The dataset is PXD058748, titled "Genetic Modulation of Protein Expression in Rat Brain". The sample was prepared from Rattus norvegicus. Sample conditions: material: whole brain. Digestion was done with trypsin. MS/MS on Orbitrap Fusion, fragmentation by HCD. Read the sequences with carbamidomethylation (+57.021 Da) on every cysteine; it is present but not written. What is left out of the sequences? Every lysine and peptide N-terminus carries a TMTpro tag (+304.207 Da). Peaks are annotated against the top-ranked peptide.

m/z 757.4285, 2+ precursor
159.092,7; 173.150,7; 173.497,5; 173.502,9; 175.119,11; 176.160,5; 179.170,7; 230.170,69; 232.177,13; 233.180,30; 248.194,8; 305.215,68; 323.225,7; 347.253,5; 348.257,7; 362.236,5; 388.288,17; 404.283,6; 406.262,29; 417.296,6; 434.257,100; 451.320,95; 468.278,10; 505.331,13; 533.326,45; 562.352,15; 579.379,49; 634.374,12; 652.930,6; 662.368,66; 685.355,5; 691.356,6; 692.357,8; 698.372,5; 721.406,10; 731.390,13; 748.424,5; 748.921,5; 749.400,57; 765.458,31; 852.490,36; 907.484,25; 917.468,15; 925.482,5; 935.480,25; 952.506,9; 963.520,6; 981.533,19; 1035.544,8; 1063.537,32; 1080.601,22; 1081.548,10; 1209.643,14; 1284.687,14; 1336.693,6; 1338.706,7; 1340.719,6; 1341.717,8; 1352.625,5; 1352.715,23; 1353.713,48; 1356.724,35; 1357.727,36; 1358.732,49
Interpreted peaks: 434.26 [b1+], 451.32 [y1+], 305.22 [cleaved tag], 662.37 [b3+], 749.40 [b4+], 579.38 [y2+], 533.33 [b2+], 852.49 [y4+], 1063.54 [b6+], 765.46 [y3+], 406.26 [a1+], 907.48 [a5+], 935.48 [b5+], 1080.60 [y6+], 981.53 [y5+], 562.35 [y2-NH3+], 917.47 [b5-H2O+], 731.39 [b4-H2O+], 505.33 [a2+], 634.37 [a3+], 721.41 [a4+], 1035.54 [a6+], 159.09 [immonium W], 963.52 [y5-H2O+], 748.92 [p-NH3++], 748.42 [p-H2O++]
Top hit: EVESWQK
Match confidence: 99%
PTMs: only the fixed ones
Chemical formula: C56[13C]14H110N12[15N]4O20
Calculated monoisotopic mass: 1512.8433 Da
Precursor error: -0.6 ppm
Share of listed intensity explained: 60%
Bonds covered: 6 of 6
Precursor neutral mass: 1512.842 Da